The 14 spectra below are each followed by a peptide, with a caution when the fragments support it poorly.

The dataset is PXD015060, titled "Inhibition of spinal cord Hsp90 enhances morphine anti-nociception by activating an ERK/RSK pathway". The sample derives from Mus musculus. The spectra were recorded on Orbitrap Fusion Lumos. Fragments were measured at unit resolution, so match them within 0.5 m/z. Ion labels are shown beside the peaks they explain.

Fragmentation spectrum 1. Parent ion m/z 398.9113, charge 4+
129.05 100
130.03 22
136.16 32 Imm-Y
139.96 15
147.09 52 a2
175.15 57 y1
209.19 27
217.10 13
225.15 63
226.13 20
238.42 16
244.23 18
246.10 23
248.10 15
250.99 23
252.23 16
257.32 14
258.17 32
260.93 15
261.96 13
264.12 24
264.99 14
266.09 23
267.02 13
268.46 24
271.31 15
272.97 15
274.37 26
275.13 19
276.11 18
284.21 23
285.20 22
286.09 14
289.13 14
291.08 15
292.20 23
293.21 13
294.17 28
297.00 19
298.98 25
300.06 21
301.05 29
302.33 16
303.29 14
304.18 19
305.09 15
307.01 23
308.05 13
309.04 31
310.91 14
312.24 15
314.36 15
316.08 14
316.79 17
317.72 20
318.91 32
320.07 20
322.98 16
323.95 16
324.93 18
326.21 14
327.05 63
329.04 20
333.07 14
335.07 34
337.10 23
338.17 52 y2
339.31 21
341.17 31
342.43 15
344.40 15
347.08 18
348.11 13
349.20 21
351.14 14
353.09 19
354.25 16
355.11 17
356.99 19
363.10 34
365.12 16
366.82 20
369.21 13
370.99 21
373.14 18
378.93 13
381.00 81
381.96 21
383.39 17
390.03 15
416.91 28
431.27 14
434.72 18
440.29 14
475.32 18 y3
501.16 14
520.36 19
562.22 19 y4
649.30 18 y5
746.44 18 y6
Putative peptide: SSGSHSHS(+79.97)PSSHYR
Assignment confidence: 0.25
Not ruled out: S(+79.97)SGSHSHSPSSHYR (0.25); SS(+79.97)GSHSHSPSSHYR (0.20); SSGS(+79.97)HSHSPSSHYR (0.15); anything else (0.15)
Protein: Protein MTSS 1 (Mtss1, Q8R1S4)
Position in protein: 291-304
Precursor neutral mass: 1591.616 Da

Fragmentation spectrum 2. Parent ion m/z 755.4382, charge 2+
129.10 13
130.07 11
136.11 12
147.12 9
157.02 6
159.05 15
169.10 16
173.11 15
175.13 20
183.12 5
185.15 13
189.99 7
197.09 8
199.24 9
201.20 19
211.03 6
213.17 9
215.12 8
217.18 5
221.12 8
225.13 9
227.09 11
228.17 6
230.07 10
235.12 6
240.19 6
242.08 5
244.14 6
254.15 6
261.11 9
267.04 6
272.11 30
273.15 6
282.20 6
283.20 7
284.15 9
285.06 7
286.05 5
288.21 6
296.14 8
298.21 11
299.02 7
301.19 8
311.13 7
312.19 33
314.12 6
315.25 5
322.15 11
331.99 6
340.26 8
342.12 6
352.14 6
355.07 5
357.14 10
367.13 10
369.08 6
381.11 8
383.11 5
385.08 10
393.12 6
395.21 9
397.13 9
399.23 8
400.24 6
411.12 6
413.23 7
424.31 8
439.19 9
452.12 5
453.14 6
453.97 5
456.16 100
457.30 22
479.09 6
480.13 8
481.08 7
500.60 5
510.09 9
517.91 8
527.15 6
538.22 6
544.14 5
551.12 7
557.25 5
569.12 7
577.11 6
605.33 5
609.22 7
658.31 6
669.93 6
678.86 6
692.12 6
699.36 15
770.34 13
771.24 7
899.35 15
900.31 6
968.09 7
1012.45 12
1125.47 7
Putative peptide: unidentified
Precursor neutral mass: 1508.862 Da

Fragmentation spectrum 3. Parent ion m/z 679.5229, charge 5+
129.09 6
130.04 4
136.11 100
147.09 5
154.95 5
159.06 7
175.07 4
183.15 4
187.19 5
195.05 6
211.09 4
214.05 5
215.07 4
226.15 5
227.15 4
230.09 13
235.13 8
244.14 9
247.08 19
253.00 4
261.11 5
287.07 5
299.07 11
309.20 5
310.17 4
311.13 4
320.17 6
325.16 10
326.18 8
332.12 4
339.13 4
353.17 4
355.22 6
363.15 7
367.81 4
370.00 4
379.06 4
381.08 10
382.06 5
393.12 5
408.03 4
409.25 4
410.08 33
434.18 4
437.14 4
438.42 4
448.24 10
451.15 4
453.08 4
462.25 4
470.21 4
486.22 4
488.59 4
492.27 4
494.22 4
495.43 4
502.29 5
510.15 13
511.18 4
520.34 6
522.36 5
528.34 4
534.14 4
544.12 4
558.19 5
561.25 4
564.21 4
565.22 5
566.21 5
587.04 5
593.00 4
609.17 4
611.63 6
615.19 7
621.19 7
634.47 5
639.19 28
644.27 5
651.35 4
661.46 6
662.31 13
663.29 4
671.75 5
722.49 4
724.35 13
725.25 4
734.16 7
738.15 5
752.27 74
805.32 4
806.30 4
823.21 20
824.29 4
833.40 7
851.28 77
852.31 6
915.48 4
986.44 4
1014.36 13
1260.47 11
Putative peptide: not identified
Precursor neutral mass: 3392.578 Da

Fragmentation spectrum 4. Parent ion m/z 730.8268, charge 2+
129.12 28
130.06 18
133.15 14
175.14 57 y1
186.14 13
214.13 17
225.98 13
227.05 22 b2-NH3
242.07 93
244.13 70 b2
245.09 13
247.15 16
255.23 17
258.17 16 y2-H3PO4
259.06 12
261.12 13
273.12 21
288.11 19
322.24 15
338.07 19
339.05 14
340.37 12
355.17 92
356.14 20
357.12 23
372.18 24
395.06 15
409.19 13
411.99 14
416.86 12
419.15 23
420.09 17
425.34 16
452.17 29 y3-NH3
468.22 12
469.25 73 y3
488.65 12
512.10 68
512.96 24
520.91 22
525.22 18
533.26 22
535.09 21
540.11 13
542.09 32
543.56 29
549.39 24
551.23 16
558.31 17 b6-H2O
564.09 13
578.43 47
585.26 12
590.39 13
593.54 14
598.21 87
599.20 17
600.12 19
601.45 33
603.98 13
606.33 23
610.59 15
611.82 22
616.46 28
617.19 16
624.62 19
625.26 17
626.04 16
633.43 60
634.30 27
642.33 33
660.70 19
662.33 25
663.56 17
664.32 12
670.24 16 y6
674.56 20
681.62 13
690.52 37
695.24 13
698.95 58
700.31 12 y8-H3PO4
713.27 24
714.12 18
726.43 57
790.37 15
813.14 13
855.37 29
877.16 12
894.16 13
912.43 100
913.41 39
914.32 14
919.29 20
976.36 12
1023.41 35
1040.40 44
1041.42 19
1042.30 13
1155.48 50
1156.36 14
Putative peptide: SRSGTSSGAGGSIT(+79.97)R
Assignment confidence: 0.80
Not ruled out: anything else (0.20)
Precursor neutral mass: 1459.639 Da

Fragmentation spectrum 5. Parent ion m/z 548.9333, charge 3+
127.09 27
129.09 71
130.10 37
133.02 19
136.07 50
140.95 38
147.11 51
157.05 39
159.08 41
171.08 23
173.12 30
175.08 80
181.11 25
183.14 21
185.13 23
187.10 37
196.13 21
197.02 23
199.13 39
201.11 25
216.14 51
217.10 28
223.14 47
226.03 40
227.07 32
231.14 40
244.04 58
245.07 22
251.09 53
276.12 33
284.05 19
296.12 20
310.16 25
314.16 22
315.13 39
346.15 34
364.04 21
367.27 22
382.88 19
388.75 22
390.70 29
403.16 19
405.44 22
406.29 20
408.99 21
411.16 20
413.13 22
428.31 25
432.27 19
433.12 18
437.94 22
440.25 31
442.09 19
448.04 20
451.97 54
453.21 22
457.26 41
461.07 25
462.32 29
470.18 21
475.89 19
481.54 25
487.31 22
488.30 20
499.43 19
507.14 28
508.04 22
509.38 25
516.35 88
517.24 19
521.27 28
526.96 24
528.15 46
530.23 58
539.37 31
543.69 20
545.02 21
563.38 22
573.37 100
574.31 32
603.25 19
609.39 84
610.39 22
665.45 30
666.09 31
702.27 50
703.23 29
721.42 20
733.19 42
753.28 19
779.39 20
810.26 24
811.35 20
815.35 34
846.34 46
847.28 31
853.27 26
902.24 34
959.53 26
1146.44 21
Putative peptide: not identified
Precursor neutral mass: 1643.778 Da

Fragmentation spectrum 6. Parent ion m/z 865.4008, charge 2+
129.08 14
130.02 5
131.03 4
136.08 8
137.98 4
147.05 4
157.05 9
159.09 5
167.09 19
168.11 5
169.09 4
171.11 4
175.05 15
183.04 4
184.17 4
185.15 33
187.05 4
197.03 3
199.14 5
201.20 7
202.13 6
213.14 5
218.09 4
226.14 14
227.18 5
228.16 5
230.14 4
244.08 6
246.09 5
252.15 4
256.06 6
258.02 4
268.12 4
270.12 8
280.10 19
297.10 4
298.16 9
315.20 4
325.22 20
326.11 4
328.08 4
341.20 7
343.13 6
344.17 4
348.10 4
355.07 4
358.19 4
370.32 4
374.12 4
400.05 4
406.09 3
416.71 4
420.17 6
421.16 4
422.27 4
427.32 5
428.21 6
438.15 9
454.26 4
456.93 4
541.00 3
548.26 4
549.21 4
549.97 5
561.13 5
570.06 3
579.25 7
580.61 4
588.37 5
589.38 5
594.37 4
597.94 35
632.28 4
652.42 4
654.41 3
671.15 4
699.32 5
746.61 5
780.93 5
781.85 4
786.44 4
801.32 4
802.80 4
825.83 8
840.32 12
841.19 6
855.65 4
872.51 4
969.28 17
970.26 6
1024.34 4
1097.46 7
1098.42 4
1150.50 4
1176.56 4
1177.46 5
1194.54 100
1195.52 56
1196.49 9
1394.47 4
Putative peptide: no reliable match
Precursor neutral mass: 1728.787 Da

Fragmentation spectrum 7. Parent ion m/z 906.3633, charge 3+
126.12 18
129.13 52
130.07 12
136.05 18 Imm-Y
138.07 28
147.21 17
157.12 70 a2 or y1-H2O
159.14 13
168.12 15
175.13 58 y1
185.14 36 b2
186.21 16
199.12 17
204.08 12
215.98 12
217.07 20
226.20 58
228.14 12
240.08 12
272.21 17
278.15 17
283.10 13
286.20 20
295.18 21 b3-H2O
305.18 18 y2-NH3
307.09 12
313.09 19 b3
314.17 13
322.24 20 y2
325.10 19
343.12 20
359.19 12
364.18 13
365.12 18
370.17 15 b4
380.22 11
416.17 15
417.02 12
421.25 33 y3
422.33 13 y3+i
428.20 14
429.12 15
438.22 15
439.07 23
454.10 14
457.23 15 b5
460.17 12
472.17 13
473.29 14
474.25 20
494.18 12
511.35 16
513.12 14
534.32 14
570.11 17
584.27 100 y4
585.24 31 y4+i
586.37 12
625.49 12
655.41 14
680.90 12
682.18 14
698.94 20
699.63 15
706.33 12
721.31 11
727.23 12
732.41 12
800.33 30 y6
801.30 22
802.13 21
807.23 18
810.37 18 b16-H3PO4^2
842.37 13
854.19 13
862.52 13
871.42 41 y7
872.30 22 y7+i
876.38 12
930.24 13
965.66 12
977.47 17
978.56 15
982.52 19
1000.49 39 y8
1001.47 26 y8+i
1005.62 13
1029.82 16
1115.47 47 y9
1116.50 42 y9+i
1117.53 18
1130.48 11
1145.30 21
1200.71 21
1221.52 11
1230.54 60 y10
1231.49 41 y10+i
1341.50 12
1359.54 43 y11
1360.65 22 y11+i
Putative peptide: SPQGSSESTSS(+79.97)DKEDDEATDYVFR
Assignment confidence: 0.35
Not ruled out: SPQGSSEST(+79.97)SSDKEDDEATDYVFR (0.20); SPQGSSES(+79.97)TSSDKEDDEATDYVFR (0.15); SPQGSSESTS(+79.97)SDKEDDEATDYVFR (0.15); anything else (0.15)
Protein: Small G protein signaling modulator 1 (Sgsm1, Q8BPQ7)
Position in protein: 397-420
Precursor neutral mass: 2716.068 Da

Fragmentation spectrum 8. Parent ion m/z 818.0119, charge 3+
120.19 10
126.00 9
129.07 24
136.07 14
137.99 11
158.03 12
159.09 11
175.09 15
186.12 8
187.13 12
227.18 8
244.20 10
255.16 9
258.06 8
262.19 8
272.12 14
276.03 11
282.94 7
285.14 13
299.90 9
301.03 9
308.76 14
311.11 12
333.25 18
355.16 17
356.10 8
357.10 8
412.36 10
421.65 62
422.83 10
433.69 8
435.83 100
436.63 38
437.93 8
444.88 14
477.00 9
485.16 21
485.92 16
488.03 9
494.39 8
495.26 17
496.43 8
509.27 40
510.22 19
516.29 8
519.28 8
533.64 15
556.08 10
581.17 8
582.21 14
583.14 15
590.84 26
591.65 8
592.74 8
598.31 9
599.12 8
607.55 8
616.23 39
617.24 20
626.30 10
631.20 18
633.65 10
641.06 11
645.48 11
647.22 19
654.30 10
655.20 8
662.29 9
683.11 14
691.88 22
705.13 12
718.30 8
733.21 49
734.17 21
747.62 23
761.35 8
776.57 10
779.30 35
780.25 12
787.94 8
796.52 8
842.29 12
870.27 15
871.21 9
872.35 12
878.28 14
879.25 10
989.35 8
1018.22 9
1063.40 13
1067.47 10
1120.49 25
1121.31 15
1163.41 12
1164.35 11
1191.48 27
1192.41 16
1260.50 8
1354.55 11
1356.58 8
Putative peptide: unknown
Precursor neutral mass: 2451.014 Da

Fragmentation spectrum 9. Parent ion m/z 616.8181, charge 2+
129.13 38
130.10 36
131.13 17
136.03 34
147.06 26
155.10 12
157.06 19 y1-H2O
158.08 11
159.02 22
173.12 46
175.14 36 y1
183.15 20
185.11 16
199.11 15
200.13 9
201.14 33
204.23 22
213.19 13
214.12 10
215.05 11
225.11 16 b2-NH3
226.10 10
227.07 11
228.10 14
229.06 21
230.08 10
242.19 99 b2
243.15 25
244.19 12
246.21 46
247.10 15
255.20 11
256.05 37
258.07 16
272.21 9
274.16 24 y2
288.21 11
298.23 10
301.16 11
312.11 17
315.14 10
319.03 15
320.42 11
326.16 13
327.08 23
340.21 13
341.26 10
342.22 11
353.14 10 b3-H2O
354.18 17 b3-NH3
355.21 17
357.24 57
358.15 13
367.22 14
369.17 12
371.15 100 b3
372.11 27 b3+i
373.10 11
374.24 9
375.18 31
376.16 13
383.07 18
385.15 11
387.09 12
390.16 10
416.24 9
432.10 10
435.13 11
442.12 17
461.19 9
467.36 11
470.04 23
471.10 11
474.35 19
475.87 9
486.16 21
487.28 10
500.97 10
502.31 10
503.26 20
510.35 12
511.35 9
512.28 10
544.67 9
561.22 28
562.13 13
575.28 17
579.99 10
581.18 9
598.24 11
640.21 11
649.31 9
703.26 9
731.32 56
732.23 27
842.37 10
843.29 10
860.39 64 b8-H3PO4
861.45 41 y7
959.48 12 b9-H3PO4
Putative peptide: LQEVS(+79.97)AHLVR via the M+1 peak
Assignment confidence: 0.95
Matched intensity: 24%
Protein: Armadillo repeat-containing protein 6 (Armc6, Q8BNU0)
Position in protein: 82-91
Precursor neutral mass: 1231.622 Da (M+1 peak)

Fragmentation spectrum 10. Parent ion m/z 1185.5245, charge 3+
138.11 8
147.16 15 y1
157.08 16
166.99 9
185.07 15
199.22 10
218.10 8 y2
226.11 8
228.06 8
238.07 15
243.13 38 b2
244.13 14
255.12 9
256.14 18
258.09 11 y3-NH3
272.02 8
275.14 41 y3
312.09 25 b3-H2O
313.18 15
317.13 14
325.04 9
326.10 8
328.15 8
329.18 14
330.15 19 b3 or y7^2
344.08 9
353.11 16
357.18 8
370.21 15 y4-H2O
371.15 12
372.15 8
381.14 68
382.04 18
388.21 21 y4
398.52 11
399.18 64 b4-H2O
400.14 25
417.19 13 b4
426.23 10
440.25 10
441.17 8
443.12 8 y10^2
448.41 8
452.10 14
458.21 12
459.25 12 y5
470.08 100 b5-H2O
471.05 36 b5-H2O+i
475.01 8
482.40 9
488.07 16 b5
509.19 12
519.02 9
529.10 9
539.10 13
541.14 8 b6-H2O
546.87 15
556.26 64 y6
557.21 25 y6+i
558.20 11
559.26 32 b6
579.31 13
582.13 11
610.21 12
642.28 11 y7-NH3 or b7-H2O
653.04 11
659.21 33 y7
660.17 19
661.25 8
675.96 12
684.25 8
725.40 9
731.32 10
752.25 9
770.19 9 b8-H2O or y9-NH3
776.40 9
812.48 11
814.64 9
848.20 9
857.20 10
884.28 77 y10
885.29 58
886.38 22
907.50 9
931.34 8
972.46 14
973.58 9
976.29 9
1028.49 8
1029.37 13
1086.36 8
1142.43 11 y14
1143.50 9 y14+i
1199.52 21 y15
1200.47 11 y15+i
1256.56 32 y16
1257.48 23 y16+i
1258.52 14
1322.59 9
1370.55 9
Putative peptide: (+42.01)-AESSAATQS(+79.97)PSVSSSSSGAEPSALGGGGGSPGACPALGAK
Assignment confidence: 0.30
Not ruled out: (+42.01)-AESSAATQSPSVS(+79.97)SSSSGAEPSALGGGGGSPGACPALGAK (0.10); (+42.01)-AESSAATQSPS(+79.97)VSSSSSGAEPSALGGGGGSPGACPALGAK (0.10); (+42.01)-AESSAATQSPSVSSSSS(+79.97)GAEPSALGGGGGSPGACPALGAK (0.10); anything else (0.40)
Precursor neutral mass: 3553.552 Da

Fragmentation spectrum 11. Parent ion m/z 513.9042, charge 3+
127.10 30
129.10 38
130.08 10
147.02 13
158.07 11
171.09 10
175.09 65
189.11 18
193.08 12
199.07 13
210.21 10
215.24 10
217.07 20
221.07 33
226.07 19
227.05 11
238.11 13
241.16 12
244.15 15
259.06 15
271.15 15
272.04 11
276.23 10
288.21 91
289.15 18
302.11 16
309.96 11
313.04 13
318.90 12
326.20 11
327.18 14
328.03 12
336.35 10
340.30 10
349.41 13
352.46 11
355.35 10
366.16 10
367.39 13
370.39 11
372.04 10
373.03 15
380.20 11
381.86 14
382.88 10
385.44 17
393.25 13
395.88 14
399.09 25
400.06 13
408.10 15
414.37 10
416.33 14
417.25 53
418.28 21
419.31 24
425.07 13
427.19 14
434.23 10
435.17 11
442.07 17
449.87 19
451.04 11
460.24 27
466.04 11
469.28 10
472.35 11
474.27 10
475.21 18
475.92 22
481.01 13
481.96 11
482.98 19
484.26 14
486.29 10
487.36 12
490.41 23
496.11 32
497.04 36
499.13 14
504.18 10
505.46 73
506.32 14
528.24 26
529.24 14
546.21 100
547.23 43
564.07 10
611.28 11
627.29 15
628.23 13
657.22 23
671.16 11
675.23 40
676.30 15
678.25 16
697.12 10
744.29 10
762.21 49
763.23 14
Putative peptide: no peptide assigned
Precursor neutral mass: 1538.691 Da

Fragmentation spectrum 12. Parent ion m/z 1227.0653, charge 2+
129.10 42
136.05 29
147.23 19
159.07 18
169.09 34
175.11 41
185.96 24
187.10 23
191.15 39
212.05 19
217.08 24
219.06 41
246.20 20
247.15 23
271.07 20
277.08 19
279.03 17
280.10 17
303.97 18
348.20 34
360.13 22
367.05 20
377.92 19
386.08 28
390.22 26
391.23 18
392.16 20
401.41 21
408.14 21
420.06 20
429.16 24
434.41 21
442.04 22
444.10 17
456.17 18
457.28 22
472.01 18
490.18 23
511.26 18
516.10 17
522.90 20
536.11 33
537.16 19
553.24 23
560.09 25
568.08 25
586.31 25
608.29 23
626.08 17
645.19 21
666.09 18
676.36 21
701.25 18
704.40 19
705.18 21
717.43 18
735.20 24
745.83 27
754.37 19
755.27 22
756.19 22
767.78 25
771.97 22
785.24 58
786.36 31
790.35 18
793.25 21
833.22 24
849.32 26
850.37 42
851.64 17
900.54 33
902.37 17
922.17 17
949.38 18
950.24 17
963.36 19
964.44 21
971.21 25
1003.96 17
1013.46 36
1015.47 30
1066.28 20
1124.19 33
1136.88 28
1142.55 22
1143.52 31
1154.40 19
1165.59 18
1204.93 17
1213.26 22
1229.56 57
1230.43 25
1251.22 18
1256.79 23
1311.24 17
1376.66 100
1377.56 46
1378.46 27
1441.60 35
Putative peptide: no confident match
Precursor neutral mass: 2452.116 Da

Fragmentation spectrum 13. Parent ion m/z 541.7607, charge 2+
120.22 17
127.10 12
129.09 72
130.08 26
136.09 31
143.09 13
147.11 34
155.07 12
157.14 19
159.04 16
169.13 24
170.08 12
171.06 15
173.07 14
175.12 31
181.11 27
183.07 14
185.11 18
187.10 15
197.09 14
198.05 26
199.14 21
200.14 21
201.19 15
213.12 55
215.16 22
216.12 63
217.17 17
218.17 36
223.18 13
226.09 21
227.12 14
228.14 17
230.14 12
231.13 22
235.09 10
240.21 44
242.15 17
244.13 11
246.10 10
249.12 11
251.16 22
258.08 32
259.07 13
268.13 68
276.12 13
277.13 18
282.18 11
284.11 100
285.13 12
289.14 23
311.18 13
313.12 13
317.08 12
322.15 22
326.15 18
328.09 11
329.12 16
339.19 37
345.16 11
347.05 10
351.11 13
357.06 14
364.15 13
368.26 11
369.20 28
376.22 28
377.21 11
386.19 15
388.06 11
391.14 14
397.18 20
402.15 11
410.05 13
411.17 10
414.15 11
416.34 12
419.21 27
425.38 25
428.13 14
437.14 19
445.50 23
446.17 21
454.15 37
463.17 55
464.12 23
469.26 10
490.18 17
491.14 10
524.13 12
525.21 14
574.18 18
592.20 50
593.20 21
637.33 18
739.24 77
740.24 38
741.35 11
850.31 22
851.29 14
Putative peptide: no reliable match
Precursor neutral mass: 1081.507 Da

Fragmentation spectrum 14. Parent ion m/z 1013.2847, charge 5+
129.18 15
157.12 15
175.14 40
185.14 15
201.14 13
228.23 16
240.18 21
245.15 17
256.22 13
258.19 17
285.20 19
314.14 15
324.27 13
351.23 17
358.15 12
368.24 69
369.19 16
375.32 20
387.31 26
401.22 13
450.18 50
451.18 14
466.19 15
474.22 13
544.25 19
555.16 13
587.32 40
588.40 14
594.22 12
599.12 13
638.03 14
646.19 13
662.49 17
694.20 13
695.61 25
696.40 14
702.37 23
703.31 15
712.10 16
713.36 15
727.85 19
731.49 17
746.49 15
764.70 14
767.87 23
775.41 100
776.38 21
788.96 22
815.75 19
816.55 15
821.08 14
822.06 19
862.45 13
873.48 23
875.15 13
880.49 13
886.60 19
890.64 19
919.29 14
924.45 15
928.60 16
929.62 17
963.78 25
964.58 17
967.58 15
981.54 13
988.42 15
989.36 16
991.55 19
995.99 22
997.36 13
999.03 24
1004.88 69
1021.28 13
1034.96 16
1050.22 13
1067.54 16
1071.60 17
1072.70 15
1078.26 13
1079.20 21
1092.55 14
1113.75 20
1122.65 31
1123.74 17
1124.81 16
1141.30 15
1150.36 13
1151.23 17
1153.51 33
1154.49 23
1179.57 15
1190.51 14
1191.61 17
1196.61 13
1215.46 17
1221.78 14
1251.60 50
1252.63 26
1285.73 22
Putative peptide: unassigned
Precursor neutral mass: 5061.387 Da